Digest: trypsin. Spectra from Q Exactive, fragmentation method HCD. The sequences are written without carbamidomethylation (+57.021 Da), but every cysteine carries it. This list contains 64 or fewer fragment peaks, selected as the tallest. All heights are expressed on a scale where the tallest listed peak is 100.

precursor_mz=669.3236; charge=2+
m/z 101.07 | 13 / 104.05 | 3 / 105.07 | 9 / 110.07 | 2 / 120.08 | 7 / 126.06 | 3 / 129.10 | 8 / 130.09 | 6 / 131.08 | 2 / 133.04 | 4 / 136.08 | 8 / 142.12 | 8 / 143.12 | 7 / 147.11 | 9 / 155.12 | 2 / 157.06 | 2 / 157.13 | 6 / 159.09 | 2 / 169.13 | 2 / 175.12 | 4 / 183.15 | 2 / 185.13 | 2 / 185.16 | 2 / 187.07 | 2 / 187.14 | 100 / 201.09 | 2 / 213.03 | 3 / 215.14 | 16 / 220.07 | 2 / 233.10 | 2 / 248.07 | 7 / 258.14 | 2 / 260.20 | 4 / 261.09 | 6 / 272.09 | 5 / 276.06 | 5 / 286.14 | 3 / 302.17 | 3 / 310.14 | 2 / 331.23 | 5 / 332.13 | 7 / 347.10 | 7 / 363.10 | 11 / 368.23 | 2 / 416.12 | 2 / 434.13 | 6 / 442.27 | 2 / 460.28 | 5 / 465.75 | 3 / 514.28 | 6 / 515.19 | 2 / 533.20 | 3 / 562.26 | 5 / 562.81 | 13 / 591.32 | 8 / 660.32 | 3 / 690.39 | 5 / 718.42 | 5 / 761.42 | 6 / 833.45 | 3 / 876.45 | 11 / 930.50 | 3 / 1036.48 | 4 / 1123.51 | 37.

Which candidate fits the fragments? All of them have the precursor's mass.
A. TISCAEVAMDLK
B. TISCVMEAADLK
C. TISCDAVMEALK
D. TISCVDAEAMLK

The answer is C. Totals of matched b and y ions: 8 for A, 8 for B, 13 for C and 9 for D.

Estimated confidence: 99%
Annotation: {"104.05": "M immonium", "129.10": "y1-H2O", "130.09": "y1-NH3", "133.04": "C(cam) immonium", "147.11": "y1", "157.13": "AL-CO internal", "185.13": "AL internal", "187.07": "DA internal", "187.14": "a2", "201.09": "EA internal", "215.14": "b2", "220.07": "SC-CO internal", "233.10": "ME-CO internal", "248.07": "SC internal", "260.20": "y2", "261.09": "ME internal", "276.06": "CD internal", "286.14": "DAV internal", "302.17": "b3", "331.23": "y3", "332.13": "MEA internal", "347.10": "CDA internal", "363.10": "SCD internal", "434.13": "SCDA internal", "442.27": "y4-H2O", "460.28": "y4", "562.26": "y10^2", "591.32": "y5", "660.32": "p-H2O^2", "690.39": "y6", "761.42": "y7", "876.45": "y8", "1036.48": "y9", "1123.51": "y10"}